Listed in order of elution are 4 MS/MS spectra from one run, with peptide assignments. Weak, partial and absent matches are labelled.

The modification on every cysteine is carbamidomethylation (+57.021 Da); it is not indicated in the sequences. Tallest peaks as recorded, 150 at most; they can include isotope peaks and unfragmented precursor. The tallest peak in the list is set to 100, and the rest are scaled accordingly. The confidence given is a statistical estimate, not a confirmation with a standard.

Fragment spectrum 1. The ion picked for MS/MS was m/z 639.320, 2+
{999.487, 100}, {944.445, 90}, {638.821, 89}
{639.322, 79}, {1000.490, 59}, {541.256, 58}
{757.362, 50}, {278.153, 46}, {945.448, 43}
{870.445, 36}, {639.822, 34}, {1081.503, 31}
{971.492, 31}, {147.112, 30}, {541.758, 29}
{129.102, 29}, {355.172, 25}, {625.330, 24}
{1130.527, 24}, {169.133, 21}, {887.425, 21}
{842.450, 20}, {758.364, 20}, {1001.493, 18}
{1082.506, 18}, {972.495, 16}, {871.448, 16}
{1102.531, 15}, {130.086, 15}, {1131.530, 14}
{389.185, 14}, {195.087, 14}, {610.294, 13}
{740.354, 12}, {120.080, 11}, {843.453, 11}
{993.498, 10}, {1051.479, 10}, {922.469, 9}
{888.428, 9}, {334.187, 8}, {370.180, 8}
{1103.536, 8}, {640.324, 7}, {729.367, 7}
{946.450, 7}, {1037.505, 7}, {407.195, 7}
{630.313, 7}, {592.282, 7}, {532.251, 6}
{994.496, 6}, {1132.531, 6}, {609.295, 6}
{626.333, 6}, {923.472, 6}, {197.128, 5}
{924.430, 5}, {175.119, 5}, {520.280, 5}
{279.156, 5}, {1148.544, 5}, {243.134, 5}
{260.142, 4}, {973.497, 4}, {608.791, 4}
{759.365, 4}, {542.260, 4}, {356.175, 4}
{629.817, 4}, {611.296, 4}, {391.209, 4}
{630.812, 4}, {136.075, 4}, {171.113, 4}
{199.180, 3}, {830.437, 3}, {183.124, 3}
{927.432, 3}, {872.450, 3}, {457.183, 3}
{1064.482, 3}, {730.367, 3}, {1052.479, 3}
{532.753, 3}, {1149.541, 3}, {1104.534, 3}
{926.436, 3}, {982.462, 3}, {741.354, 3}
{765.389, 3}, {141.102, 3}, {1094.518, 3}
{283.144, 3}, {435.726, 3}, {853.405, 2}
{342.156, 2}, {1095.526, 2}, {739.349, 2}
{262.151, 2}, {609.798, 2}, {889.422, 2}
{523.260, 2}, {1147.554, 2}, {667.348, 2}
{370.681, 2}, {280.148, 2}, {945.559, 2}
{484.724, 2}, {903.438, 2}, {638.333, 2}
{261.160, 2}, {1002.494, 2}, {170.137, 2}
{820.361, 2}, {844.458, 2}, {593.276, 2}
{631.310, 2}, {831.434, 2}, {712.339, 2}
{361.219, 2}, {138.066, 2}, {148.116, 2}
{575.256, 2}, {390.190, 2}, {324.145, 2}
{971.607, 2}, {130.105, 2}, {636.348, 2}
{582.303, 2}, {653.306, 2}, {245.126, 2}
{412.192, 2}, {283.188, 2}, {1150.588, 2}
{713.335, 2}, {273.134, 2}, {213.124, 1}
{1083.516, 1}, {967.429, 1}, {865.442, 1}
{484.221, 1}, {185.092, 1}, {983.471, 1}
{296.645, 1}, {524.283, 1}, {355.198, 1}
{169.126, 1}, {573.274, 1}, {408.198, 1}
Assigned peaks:
175.119 → y1 +R
262.151 → y2 +S
361.219 → y3 +V
524.283 → y4 +Y
625.330 → y5 +T
740.354 → y6 +D
887.425 → y7 +F
944.445 → y8 +G
1081.503 → y9 +H
541.256 → y9++
197.128 → b2 +[Delta:H(2)C(2)]-AV
334.187 → b3 +H
391.209 → b4 +G
653.306 → b6 +FD
245.126 → y2-NH3
926.436 → y8-H2O
1064.482 → y9-NH3
532.251 → y9-H2O++
169.133 → a2
630.313 → p-H2O++
342.156 → internal HGF
457.183 → internal HGFD
120.080 → imm(F)
136.075 → imm(Y)
170.137 → a2 isotope
532.753 → y9-H2O++ isotope
541.758 → y9++ isotope
542.260 → y9++ 2nd isotope
626.333 → y5 isotope
630.812 → p-H2O++ isotope
631.310 → p-H2O++ 2nd isotope
741.354 → y6 isotope
888.428 → y7 isotope
927.432 → y8-H2O isotope
945.448 → y8 isotope
946.450 → y8 2nd isotope
1082.506 → y9 isotope
1083.516 → y9 2nd isotope
Peptide candidates:
1. [Delta:H(2)C(2)]-AVHGFDTYVSR (confidence 0.70)
2. something unlisted (confidence 0.30)

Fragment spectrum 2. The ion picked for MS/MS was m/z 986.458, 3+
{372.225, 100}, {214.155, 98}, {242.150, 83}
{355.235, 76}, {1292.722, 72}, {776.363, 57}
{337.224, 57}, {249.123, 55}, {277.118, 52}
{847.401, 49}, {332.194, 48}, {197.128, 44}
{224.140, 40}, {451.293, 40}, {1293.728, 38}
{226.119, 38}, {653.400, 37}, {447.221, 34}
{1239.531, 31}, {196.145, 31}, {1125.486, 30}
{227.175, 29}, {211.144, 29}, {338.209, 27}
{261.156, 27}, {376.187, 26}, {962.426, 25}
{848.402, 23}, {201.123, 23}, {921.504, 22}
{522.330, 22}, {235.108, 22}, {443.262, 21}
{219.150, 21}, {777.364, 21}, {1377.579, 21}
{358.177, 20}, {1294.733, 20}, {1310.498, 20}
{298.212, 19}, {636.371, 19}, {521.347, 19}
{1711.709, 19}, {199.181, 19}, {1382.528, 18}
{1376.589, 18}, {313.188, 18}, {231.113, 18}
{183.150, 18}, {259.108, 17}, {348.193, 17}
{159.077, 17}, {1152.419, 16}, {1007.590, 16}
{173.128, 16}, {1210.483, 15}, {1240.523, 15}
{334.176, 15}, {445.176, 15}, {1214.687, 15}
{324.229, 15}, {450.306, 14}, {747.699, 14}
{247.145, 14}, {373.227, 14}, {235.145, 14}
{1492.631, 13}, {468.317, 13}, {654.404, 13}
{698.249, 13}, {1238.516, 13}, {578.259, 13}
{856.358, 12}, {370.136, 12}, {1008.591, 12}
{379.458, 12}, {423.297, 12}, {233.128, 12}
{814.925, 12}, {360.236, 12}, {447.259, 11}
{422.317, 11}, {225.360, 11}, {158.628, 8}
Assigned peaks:
261.156 → y2 +NK
332.194 → y3 +A
447.221 → y4 +D
578.259 → y5 +M
776.363 → y7 +PT
847.401 → y8 +A
962.426 → y9 +D
1125.486 → y10 +Y
1239.531 → y11 +N
1376.589 → y12 +H
1711.709 → y15 +GYD
856.358 → y15++
242.150 → b2 +QI
355.235 → b3 +L
468.317 → b4 +I
224.140 → b2-H2O
337.224 → b3-H2O
338.209 → b3-NH3
450.306 → b4-H2O
451.293 → b4-NH3
521.347 → b5-H2O
522.330 → b5-NH3
214.155 → a2
159.077 → internal TG
173.128 → internal VT-CO
199.181 → internal IL-CO
201.123 → internal VT
227.175 → internal IL
235.108 → internal AY
298.212 → internal LIA
334.176 → internal AYV
348.193 → internal IAY
445.176 → internal PTMD
447.259 → internal IAYV
777.364 → y7 isotope
848.402 → y8 isotope
Peptide candidates:
1. QILIAYVTGATN[Deamidated]GYDHNYDAPTMDANK (confidence 0.90)

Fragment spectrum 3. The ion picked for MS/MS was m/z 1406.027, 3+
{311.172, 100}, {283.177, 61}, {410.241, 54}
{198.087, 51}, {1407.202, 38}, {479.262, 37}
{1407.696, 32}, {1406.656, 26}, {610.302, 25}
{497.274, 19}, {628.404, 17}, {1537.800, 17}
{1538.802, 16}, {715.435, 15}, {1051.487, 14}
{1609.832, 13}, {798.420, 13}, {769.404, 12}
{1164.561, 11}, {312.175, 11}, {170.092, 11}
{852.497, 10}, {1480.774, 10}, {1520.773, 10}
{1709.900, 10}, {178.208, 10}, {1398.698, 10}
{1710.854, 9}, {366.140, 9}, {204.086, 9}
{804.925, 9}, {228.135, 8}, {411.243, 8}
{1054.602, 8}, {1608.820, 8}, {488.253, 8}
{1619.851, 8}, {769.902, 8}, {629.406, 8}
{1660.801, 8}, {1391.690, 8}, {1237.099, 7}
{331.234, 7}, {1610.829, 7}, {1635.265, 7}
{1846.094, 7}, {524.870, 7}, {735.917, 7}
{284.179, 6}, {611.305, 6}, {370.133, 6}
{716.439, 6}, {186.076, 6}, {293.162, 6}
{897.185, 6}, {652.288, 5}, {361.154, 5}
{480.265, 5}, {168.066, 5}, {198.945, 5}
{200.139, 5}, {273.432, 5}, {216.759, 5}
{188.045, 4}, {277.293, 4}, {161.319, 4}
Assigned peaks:
331.234 → y3 +LAK
628.404 → y6 +PSI
715.435 → y7 +S
852.497 → y8 +H
1054.602 → y10 +TT
1480.774 → y14
1537.800 → y15 +G
769.404 → y15++
1608.820 → y16 +A
804.925 → y16++
1709.900 → y17 +T
198.087 → b2 +[Delta:H(2)C(2)]-NG
311.172 → b3 +L
410.241 → b4 +V
497.274 → b5 +S
798.420 → b8 +MLG
200.139 → y2-H2O
1520.773 → y15-NH3
1237.099 → y23-H2O++
293.162 → b3-H2O
479.262 → b5-H2O
610.302 → b6-H2O
170.092 → a2
283.177 → a3
228.135 → internal NL
284.179 → a3 isotope
312.175 → b3 isotope
411.243 → b4 isotope
480.265 → b5-H2O isotope
611.305 → b6-H2O isotope
629.406 → y6 isotope
716.439 → y7 isotope
769.902 → y15++ isotope
1538.802 → y15 isotope
1609.832 → y16 isotope
1610.829 → y16 2nd isotope
Peptide candidates:
1. [Delta:H(2)C(2)]-NGLVSMLGVTNGNLNQSNEEVFYTAGPNTNTTHSPSILAK (confidence 0.40)
2. something unlisted (confidence 0.60)

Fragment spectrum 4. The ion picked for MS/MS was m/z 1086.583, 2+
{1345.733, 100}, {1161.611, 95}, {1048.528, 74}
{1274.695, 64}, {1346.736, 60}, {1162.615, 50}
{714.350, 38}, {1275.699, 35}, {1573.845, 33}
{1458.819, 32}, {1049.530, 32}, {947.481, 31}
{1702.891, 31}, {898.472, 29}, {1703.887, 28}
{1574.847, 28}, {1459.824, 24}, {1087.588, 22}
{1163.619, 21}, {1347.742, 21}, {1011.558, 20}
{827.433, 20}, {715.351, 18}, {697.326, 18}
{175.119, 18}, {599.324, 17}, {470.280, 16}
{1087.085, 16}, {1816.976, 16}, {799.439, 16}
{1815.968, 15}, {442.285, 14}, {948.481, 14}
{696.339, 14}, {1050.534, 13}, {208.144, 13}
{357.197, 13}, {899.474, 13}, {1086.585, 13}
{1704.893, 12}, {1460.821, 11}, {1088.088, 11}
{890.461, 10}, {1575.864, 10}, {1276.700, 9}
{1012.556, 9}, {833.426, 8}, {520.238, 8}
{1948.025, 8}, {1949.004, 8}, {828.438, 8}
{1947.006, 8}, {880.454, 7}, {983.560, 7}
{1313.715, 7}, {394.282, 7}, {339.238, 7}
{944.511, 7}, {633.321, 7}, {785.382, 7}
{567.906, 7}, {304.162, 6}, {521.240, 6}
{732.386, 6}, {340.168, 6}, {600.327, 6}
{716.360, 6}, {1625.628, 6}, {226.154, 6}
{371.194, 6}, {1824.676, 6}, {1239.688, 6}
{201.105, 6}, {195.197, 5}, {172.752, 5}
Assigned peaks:
175.119 → y1 +R
304.162 → y2 +E
520.238 → y4 +SE
633.321 → y5 +I
732.386 → y6 +V
890.461 → y8 +GT
947.481 → y9 +G
1048.528 → y10 +T
1161.611 → y11 +L
1274.695 → y12 +I
1345.733 → y13 +A
1458.819 → y14 +I
1573.845 → y15 +D
1702.891 → y16 +E
1815.968 → y17 +L
1947.006 → y18 +M
226.154 → b2 +[Delta:H(2)C(2)]-KA
357.197 → b3 +M
470.280 → b4 +L
599.324 → b5 +E
714.350 → b6 +D
827.433 → b7 +I
898.472 → b8 +A
1011.558 → b9 +I
208.144 → b2-H2O
340.168 → b3-NH3
696.339 → b6-H2O
697.326 → b6-NH3
880.454 → b8-H2O
442.285 → a4
799.439 → a7
983.560 → a9
1086.585 → p++
600.327 → b5 isotope
715.351 → b6 isotope
716.360 → b6 2nd isotope
828.438 → b7 isotope
899.474 → b8 isotope
948.481 → y9 isotope
1012.556 → b9 isotope
1049.530 → y10 isotope
1050.534 → y10 2nd isotope
1087.085 → p++ isotope
1087.588 → p++ 2nd isotope
1088.088 → p++ 3rd isotope
1162.615 → y11 isotope
1163.619 → y11 2nd isotope
1275.699 → y12 isotope
1276.700 → y12 2nd isotope
1346.736 → y13 isotope
1347.742 → y13 2nd isotope
1459.824 → y14 isotope
1460.821 → y14 2nd isotope
1574.847 → y15 isotope
1575.864 → y15 2nd isotope
1703.887 → y16 isotope
1704.893 → y16 2nd isotope
1816.976 → y17 isotope
1948.025 → y18 isotope
Peptide candidates:
1. [Delta:H(2)C(2)]-KAMLEDIAILTGGTVISEER (confidence 0.90)

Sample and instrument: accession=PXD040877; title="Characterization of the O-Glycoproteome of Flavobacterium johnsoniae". Sample species: Flavobacterium johnsoniae UW101. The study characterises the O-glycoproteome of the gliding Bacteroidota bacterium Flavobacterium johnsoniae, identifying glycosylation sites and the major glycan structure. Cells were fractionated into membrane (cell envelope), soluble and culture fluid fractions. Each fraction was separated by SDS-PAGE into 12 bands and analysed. Experimental condition: strain: UW101; extract: SDS-PAGE gel bands, trypsin digest. Cleaved with trypsin. Acquisition instrument: Orbitrap Fusion Lumos.